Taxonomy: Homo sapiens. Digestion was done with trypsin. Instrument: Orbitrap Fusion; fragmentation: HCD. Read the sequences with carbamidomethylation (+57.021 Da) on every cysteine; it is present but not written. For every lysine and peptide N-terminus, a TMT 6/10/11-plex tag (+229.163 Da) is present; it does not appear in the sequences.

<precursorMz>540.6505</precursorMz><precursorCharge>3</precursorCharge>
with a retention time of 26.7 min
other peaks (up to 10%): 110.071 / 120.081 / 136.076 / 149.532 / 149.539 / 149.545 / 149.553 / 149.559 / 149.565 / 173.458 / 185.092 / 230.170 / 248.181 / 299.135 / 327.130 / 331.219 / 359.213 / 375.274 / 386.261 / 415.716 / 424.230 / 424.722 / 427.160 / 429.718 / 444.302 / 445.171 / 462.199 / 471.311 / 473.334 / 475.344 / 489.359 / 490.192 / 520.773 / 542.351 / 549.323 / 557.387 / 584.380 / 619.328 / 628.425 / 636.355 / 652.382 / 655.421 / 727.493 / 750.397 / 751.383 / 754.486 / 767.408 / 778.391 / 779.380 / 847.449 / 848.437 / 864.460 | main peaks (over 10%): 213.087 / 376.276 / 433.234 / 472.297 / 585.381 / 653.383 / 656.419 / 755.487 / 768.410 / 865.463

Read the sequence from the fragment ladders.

For precursor m/z 540.6505 and charge 3+: neutral mass 1618.930 Da.

For the y series, read from the C-terminus and start from water plus a proton (19.018):
y1 376.276: +357.258 = K(+229.16)
y3 653.383: +277.107 = a gap that could be N + Y
y4 768.410: +115.027 = D
y5 865.463: +97.053 = P
Beyond the last y ion, up to the whole peptide (MH+): 754.47 = a gap, not read here

Reading from the N-terminal end, the b series starts at a proton (1.007):
b1 359.213: +358.206 = E with the terminal +229.16
b2 472.297: +113.084 = L/I
b3 585.381: +113.084 = L/I
b4 656.419: +71.038 = A
b5 755.487: +99.068 = V

The steps fix ELLAVPD[gap 277.107]K, where a mass stands for residues that they leave open. Any L could be I.

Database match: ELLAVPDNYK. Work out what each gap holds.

Gap 277.107 -> NY (277.106)
Calculated mass 1618.934 Da; observed 1618.930 Da.

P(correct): 99%
What each peak is: b4+ at 656.419; b3+ at 585.381; b5+ at 755.487; y5+ at 865.463; y1+ at 376.276; y3+ at 653.383; y4+ at 768.410; y5++ at 433.234; b2+ at 472.297; int PD at 213.087; cleaved tag at 230.170; int PDN at 327.130; y4-NH3+ at 751.383; int PD-CO at 185.092; y5-NH3++ at 424.722; b1+ at 359.213; a5+ at 727.493; y5-NH3+ at 848.437; a4+ at 628.425; Imm-Y at 136.076; a3+ at 557.387; y3-NH3+ at 636.355; a2+ at 444.302; y5-H2O+ at 847.449; y5-H2O++ at 424.230; int PDNY at 490.192; y4-H2O+ at 750.397; a1+ at 331.219